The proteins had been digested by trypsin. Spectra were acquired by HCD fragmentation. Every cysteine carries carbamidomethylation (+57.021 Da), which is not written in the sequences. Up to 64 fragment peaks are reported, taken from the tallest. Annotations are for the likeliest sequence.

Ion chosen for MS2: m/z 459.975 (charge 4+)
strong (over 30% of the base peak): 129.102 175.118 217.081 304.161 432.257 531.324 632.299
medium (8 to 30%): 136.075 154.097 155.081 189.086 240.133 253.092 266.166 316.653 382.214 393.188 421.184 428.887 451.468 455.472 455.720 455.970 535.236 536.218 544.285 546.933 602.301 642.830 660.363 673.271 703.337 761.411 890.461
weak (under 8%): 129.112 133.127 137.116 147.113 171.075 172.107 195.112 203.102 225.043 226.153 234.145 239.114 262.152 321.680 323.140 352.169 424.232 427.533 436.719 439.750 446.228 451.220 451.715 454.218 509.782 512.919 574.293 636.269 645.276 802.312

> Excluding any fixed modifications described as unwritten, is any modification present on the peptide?
No, there is none to report.

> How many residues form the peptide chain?
Its length is 15 residues.

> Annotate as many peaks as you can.
129.112 is imm. R | 172.107 is a(2) | 175.118 is y(1) | 239.114 is int(TH) | 253.092 is int(HD) | 266.166 is y(4) 2+ | 304.161 is y(2) | 321.680 is y(5)-H2O 2+ | 421.184 is b(4)-NH3 | 428.887 is y(10) 3+ | 432.257 is y(3) | 436.719 is y(7)-H2O 2+ | 455.472 is prec-H2O 4+ | 455.720 is prec-NH3 4+ | 455.970 is prec-NH3 4+ iso1 | 509.782 is y(8) 2+ | 512.919 is y(12) 3+ | 531.324 is y(4) | 536.218 is b(5)-NH3 | 574.293 is y(9) 2+ | 642.830 is y(10) 2+ | 645.276 is b(11)-NH3 2+ | 660.363 is y(5) | 673.271 is b(6)-NH3 | 761.411 is y(6) | 802.312 is b(7)-NH3 | 890.461 is y(7)

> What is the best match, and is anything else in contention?
QATHDHEKETEVKER
Match probability: 99%

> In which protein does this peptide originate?
High mobility group protein 20A (HMG20A, Q9NP66), residues 199 to 213.

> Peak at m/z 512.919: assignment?
The ion observed at m/z 512.919 is y(12) 3+. It represents the last 12 residues (HDHEKETEVKER), charge 3+.

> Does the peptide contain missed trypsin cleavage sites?
Yes, 2; the enzyme did not cut after K8 and K13.

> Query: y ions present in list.
y1, y2, y3, y4, y5, y6, y7, y8, y9, y10 and y12.